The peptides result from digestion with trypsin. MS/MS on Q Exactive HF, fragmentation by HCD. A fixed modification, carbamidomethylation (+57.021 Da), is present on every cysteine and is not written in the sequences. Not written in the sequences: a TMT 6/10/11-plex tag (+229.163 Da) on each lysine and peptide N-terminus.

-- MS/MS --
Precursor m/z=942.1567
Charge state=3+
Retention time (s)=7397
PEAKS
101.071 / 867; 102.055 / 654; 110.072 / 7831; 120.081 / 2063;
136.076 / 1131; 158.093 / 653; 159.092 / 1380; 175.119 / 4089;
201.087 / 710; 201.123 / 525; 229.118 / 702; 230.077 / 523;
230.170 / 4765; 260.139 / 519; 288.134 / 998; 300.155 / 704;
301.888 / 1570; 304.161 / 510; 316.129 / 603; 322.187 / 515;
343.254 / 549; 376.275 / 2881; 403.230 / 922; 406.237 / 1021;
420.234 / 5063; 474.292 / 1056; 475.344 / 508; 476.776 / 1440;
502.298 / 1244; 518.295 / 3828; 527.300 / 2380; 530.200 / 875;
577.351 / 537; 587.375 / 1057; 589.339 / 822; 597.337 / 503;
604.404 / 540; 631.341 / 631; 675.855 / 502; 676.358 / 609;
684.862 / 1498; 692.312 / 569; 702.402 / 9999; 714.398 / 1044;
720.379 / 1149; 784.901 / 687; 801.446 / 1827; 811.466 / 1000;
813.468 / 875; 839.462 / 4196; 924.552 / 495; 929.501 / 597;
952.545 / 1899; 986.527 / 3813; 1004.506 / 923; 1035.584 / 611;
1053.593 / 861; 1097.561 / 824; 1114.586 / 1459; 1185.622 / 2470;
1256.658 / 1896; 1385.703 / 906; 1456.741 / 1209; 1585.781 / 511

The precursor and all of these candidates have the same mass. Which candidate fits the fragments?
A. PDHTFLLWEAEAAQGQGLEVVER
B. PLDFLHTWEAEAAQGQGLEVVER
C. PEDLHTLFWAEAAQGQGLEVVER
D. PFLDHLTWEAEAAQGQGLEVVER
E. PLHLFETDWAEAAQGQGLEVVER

PFLDHLTWEAEAAQGQGLEVVER, choice D. Matched ions (b and y): 20 for A, 23 for B, 19 for C, 27 for D and 17 for E.

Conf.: confident
Explained peaks:
m/z 101.071: imm. Q
m/z 102.055: imm. E
m/z 110.072: imm. H
m/z 120.081: imm. F
m/z 158.093: y1-17
m/z 159.092: imm. W
m/z 175.119: y1
m/z 201.087: EA internal
m/z 201.123: LD-28 internal
m/z 229.118: LD internal
m/z 230.170: whole tag
m/z 260.139: TW-28 internal
m/z 288.134: TW internal
m/z 300.155: GLE internal
m/z 304.161: y2
m/z 316.129: WE internal
m/z 403.230: y3
m/z 420.234: b5^2
m/z 474.292: b2
m/z 476.776: b6^2
m/z 502.298: y4
m/z 518.295: b7-18^2
m/z 527.300: b7^2
m/z 587.375: b3
m/z 631.341: y5
m/z 675.855: b9-18^2
m/z 676.358: b9-18^2 iso1
m/z 684.862: b9^2
m/z 702.402: b4
m/z 720.379: b10^2
m/z 784.901: b11^2
m/z 801.446: y7
m/z 811.466: a5
m/z 839.462: b5
m/z 924.552: a6
m/z 929.501: y8
m/z 952.545: b6
m/z 986.527: y9
m/z 1035.584: b7-18
m/z 1053.593: b7
m/z 1097.561: b18^2
m/z 1114.586: y10
m/z 1185.622: y11
m/z 1256.658: y12
m/z 1385.703: y13
m/z 1456.741: y14
m/z 1585.781: y15